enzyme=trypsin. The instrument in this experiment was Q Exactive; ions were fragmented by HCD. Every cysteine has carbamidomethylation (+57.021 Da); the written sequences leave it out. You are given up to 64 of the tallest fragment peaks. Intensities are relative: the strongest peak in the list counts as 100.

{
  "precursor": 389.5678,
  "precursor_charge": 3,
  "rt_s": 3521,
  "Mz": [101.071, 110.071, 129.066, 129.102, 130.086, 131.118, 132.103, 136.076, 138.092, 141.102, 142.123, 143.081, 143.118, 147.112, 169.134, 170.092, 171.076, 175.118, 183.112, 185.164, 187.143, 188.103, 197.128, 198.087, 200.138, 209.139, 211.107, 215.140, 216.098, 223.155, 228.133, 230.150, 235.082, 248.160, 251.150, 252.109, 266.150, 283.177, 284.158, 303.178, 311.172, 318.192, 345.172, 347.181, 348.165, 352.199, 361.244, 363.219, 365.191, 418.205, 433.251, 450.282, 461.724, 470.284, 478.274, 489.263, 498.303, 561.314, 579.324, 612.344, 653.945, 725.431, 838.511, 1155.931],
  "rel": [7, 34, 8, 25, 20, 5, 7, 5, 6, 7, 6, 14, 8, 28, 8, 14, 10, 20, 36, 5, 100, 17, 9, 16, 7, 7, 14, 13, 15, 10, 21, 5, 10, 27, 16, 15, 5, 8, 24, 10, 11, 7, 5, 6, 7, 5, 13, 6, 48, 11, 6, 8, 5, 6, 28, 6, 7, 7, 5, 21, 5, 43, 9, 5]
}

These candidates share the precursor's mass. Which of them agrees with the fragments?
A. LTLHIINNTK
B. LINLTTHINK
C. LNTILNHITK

C fits best. The matched b and y ions number 3 for A, 2 for B and 10 for C.

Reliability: secure, 99%
Peak assignments: 147.112: y1, 248.160: y2, 361.244: y3, 498.303: y4, 612.344: y5, 725.431: y6, 363.219: y6++, 838.511: y7, 470.284: y8++, 228.133: b2, 129.102: y1-H2O, 130.086: y1-NH3, 230.150: y2-H2O, 211.107: b2-NH3, 311.172: b3-H2O, 200.138: a2, 352.199: int HIT, 365.191: int LNH, 478.274: int ILNH, 110.071: Imm-H